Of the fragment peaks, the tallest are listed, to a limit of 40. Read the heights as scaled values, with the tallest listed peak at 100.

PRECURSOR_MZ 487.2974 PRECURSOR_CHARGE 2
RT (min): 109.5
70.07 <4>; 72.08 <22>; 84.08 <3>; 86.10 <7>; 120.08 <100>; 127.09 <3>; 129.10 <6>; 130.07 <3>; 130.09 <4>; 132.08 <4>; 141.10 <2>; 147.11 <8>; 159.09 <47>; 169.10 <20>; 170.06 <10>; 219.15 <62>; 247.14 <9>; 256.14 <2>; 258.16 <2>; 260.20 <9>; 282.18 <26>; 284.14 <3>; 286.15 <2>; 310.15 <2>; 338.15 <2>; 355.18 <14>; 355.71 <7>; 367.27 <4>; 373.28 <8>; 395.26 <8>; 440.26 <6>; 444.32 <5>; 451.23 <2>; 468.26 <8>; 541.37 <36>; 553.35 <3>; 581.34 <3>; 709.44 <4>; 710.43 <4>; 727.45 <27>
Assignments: 147.11 -> y1 +K | 260.20 -> y2 +L | 373.28 -> y3 +I | 444.32 -> y4 +A | 541.37 -> y5 +P | 727.45 -> y6 +W | 247.14 -> b2 +FV | 129.10 -> y1-H2O | 130.09 -> y1-NH3 | 710.43 -> y6-NH3 | 355.71 -> y6-NH3^2+ | 219.15 -> a2 | 141.10 -> PA-CO internal | 169.10 -> PA internal | 256.14 -> WP-CO internal | 258.16 -> VW-CO internal | 282.18 -> PAI internal | 284.14 -> WP internal | 286.15 -> VW internal | 355.18 -> WPA internal | 395.26 -> PAIL internal | 468.26 -> WPAI internal | 70.07 -> immonium P | 72.08 -> immonium V | 84.08 -> immonium K-NH3 | 86.10 -> immonium L/I | 120.08 -> immonium F | 159.09 -> immonium W
Best candidate: FVWPAILK - confident
Modifications: none
Error: +0.6 ppm
Intensity explained: 91%
Backbone bonds with an ion: 6 of 7
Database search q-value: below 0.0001
From protein: Protein 4.1 homolog,Cytoskeletal protein 4.1,Band 4.1-like protein 1,Band 4.1-like protein 2,Protein 4.1,Band 4.1-like protein 3 (MEDL_32026, A0A8S3SC82)
Residues: 440-447
Taxon: Mytilus edulis
Neutral mass: 972.580 Da
Stretches of unproven order: F1-V2

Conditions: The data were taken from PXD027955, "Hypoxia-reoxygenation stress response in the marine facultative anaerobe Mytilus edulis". The analysed material came from Mytilus edulis. The sample: material: digestive gland mitochondria; extract: phosphoprotein enrichment; treatment: normoxic control. Cleavage enzyme: trypsin. Spectra were acquired on Q Exactive.